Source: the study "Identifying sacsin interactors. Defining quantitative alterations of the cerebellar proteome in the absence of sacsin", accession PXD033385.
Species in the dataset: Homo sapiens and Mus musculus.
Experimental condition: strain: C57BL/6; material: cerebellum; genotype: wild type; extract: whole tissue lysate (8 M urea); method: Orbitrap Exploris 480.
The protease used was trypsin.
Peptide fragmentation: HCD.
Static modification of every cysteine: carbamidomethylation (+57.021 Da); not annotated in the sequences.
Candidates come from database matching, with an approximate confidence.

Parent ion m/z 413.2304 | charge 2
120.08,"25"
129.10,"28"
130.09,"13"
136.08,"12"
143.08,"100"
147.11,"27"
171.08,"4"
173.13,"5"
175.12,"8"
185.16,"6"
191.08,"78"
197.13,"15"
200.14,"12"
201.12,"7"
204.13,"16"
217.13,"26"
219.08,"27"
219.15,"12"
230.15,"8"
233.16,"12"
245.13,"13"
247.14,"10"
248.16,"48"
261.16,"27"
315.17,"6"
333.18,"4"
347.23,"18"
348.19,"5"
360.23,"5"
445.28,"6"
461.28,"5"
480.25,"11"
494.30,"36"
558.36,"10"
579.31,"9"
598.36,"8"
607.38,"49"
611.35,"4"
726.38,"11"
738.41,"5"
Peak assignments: y1+ +K at 147.11, y2+ +T at 248.16, y3+ +V at 347.23, y4+ +F at 494.30, y5+ +I at 607.38, b2+ +SM at 219.08, y1-H2O+ at 129.10, y1-NH3+ at 130.09, y2-H2O+ at 230.15, a2+ at 191.08, int(VT-CO) at 173.13, int(VT) at 201.12, int(FV-CO) at 219.15, int(IF-CO) at 233.16, int(MI) at 245.13, int(FV) at 247.14, int(IF) at 261.16, int(FVT) at 348.19, int(IFV) at 360.23, imm F at 120.08
Call: SMIFVTK
Estimated confidence: 0.99
Modifications: none
Chemical formula: C38H64N8O10S
Monoisotopic mass: 824.4466 Da
Precursor mass error: -0.4 ppm
Share of listed intensity explained: 62%
Residues whose order the peaks leave open: S1-M2